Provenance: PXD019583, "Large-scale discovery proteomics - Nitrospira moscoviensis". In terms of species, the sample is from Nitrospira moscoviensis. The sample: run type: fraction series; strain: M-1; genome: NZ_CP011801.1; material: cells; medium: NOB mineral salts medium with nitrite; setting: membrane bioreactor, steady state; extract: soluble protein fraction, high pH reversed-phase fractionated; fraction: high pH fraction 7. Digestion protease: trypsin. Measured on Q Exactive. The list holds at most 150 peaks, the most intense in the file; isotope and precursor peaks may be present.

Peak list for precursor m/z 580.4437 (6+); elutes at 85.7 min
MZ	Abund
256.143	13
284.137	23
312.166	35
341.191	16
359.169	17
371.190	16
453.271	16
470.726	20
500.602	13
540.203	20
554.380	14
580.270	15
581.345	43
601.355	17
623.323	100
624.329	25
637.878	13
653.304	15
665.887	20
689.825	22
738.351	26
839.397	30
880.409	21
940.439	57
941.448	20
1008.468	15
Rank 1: AGTWTATPWSGAGLAVHTGEDPFNITTDPNAHGK
Conf.: 30%
Also possible: AGTWTATPWSGAGIAVHTGEDPFNITTDPNAHGK (prob. 30%)
I/L variants: identical fragment masses.
What each peak is (first sequence): {"623.323": "y6", "940.439": "y9", "312.166": "y6²⁺", "839.397": "y8", "738.351": "y7", "624.329": "y6 isotope", "284.137": "int PW", "941.448": "y9 isotope", "470.726": "y9²⁺", "359.169": "int WTA", "341.191": "y3", "371.190": "int TATP", "256.143": "int PW-CO"}